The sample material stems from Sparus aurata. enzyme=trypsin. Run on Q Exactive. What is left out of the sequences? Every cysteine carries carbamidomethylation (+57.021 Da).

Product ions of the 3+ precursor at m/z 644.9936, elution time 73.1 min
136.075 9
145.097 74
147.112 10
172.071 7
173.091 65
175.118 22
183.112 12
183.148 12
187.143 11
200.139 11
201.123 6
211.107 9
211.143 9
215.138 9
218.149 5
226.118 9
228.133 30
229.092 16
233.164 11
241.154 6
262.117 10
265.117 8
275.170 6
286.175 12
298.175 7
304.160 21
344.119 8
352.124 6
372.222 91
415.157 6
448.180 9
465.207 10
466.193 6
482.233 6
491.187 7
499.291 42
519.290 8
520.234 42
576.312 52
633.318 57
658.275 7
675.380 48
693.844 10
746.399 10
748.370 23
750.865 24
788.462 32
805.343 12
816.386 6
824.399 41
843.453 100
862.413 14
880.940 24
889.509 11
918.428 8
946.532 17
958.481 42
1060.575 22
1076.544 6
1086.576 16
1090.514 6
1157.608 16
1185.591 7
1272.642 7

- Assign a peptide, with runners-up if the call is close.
  TAIFNNDAKDPIISEER
Assignment confidence: confident, 99%
Competing matches: none found

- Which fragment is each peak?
  a2 = 145.097; b2 = 173.091; y1 = 175.118; int IS-18 = 183.112; int PI-28 = 183.148; int AK = 200.139; int IS = 201.123; int PI = 211.143; int NN = 229.092; int FN = 262.117; b3 = 286.175; y2 = 304.160; int NND = 344.119; int NNDA = 415.157; int FNND = 491.187; y4 = 520.234; y5 = 633.318; y12(2+) = 693.844; y6 = 746.399; y13(2+) = 750.865; y14(2+) = 824.399; y7 = 843.453; y15(2+) = 880.940; y8 = 958.481; y9 = 1086.576; b10 = 1090.514; y10 = 1157.608; y11 = 1272.642

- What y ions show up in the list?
  y1, y2, y4, y5, y6, y7, y8, y9, y10, y11, y12, y13, y14 and y15.

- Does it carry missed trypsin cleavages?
  The chain stayed uncut after K9, which makes 1.

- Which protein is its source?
  Eukaryotic translation initiation factor 3 subunit B (EIF3B, A0A671UUP7), residues 197 to 213.

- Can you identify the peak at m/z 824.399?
  The signal at m/z 824.399 is annotated y14(2+): the last 14 residues (FNNDAKDPIISEER), charge 2+.